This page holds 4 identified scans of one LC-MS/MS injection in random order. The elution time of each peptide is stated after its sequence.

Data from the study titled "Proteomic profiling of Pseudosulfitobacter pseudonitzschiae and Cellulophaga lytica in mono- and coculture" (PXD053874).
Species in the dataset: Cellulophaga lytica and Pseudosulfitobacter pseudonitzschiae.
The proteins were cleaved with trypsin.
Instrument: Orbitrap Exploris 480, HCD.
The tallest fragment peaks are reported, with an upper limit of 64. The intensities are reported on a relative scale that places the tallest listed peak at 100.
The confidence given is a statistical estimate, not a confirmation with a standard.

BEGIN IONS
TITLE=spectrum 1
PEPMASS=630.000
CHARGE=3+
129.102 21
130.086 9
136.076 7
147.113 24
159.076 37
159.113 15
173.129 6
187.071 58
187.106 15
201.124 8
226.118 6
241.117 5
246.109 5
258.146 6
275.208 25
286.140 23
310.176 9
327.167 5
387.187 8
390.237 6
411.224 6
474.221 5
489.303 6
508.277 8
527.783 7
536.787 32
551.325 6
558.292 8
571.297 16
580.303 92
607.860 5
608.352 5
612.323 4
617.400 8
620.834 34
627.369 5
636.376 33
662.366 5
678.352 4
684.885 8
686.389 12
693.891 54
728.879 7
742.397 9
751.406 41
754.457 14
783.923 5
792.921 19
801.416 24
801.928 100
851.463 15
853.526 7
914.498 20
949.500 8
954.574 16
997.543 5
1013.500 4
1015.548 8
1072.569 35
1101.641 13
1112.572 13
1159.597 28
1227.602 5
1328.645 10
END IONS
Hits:
1. DAVTDN(+0.98)GLFTVHKVDKK, confident
Interpreted peaks: y14^2 (801.93) | b2 (187.07) | y12^2 (693.89) | y13^2 (751.41) | a2 (159.08) | y11^2 (636.38) | y2 (275.21) | y1 (147.11) | b3 (286.14) | y1-H2O (129.10) | y14-H2O^2 (792.92) | y8 (954.57) | y15^2 (851.46) | y3-NH3^2 (187.11) | y6 (754.46) | y9 (1101.64) | y13-H2O^2 (742.40) | y1-NH3 (130.09) | b4 (387.19) | y12-H2O^2 (684.89) | y5 (617.40) | int(VT) (201.12) | y7 (853.53) | a3 (258.15) | int(VT-CO) (173.13) | y3 (390.24) | y9^2 (551.33) | y4 (489.30) | y11-H2O^2 (627.37)
Eluted at 21.1 min

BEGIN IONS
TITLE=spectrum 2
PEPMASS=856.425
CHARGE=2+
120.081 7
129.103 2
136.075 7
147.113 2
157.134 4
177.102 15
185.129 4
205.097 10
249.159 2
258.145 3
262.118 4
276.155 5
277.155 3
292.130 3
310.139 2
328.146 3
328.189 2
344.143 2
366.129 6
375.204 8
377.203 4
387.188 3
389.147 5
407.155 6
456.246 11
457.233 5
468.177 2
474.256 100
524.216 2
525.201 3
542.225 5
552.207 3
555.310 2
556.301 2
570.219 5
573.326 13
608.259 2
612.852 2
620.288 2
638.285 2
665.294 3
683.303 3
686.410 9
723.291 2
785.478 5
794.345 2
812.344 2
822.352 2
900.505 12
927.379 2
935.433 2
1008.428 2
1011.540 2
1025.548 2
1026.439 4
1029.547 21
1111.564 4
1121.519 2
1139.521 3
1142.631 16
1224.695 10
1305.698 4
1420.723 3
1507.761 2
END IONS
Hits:
1. GFSDYLEDVLVPTEK, confident
Interpreted peaks: y4 (474.26) | y9 (1029.55) | y10 (1142.63) | a2 (177.10) | y5 (573.33) | y8 (900.51) | y4-H2O (456.25) | b2 (205.10) | y6 (686.41) | immonium F (120.08) | immonium Y (136.08) | b4 (407.16) | int(SDY) (366.13) | a5 (542.23) | y7 (785.48) | y4-NH3 (457.23) | b5 (570.22) | y2 (276.16) | b4-H2O (389.15) | y11 (1305.70) | y3 (377.20) | b9 (1026.44) | b6 (683.30) | b10 (1139.52) | b3 (292.13) | y2-H2O (258.15) | b5-H2O (552.21) | int(YL) (277.16) | b6-H2O (665.29) | y12 (1420.72) | y5-NH3 (556.30) | y13 (1507.76) | int(YL-CO) (249.16) | b9-H2O (1008.43) | y1 (147.11) | b7 (812.34) | y1-H2O (129.10) | b10-H2O (1121.52) | int(EDV) (344.14) | y9-H2O (1011.54) | b7-H2O (794.35) | b8 (927.38) | int(DVL) (328.19) | y5-H2O (555.31)
Eluted at 44.7 min

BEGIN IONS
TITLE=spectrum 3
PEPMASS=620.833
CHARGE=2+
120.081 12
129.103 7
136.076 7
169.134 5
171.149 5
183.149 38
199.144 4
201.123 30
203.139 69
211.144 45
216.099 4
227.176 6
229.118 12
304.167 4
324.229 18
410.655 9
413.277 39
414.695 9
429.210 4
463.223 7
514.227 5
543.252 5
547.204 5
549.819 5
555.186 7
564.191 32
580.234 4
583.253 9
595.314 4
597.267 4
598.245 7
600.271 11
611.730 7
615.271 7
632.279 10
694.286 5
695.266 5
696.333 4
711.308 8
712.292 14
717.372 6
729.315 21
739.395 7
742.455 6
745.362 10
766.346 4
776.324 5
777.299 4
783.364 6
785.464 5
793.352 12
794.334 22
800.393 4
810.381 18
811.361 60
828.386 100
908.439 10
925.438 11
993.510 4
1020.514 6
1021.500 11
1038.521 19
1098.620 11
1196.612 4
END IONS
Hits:
1. DLGNNTNVPILA, confident
Interpreted peaks: b8 (828.39) | y2 (203.14) | b8-NH3 (811.36) | int(PI) (211.14) | y4 (413.28) | int(PI-CO) (183.15) | a2 (201.12) | b7 (729.32) | b10 (1038.52) | int(PIL) (324.23) | b8-H2O (810.38) | b7-NH3 (712.29) | b2 (229.12) | b10-NH3 (1021.50) | b9 (925.44) | b7-H2O (711.31) | b6-NH3 (598.25) | b6 (615.27) | b10-H2O (1020.51) | int(IL) (227.18) | b5 (514.23) | int(NTNV) (429.21) | int(NT) (216.10) | a8 (800.39) | b6-H2O (597.27)
Eluted at 35.1 min

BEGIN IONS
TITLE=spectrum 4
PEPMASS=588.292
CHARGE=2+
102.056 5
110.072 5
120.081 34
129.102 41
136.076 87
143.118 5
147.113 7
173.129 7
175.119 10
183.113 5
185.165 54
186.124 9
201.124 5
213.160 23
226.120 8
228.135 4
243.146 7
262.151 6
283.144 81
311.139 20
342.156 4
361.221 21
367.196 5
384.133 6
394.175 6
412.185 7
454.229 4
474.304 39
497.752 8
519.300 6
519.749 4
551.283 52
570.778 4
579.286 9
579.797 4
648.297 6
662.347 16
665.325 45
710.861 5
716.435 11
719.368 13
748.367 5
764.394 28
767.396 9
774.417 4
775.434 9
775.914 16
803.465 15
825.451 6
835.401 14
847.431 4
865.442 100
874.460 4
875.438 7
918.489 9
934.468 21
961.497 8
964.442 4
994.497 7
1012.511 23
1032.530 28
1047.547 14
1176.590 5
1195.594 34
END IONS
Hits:
1. YFTVNPSGYK, confident
Interpreted peaks: y8 (865.44) | immonium Y (136.08) | a2 (283.14) | y5 (551.28) | y6 (665.33) | y1-H2O (129.10) | immonium F (120.08) | y7 (764.39) | y9 (1012.51) | b2 (311.14) | precursor-H2O^2 (579.29) | y9-H2O^2 (497.75) | y1 (147.11) | y9-H2O (994.50) | int(TV-CO) (173.13) | b3 (412.19) | b3-H2O (394.18) | y6-NH3 (648.30) | y3 (367.20) | int(TV) (201.12) | int(TV-H2O) (183.11) | y8-H2O (847.43) | y4 (454.23)
Eluted at 25.6 min